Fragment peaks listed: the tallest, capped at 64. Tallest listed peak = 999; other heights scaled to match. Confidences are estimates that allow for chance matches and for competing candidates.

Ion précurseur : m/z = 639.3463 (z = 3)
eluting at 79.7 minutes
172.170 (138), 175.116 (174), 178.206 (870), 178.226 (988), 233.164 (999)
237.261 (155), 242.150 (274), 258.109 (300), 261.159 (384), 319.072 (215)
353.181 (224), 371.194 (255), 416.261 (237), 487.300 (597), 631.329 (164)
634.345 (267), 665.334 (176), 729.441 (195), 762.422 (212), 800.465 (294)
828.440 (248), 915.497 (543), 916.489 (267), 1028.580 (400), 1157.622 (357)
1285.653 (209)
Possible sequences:
1) FLEQLQELDAK(+114.04)AAAVR	99%
PTMs: a diglycine remnant of ubiquitin on K11 | Molecular formula: C84H138N24O27 | Precursor mass error: +0.4 ppm | Cleavages seen: 9 of 15 | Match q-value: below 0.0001 | Neutral mass: 1915.017 Da
Fragment annotation: 175.116 y1, 233.164 a2, 242.150 int. QL, 258.109 int. EQ, 261.159 b2, 416.261 y4, 487.300 y5, 634.345 y11-18^2, 729.441 y6, 800.465 y7, 828.440 y14^2, 915.497 y8, 1028.580 y9, 1157.622 y10

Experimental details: Sample from Homo sapiens. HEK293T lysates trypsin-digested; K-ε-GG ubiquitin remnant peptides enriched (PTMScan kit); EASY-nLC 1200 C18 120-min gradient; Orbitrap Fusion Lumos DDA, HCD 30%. The sample: strain: HEK293T; material: cells; genotype: mysterin RING finger mutant (H4014N) overexpression; extract: K-ε-GG ubiquitin remnant peptide enrichment. Proteolysis was carried out with trypsin. Acquisition details: instrument Orbitrap Fusion Lumos, fragmentation HCD.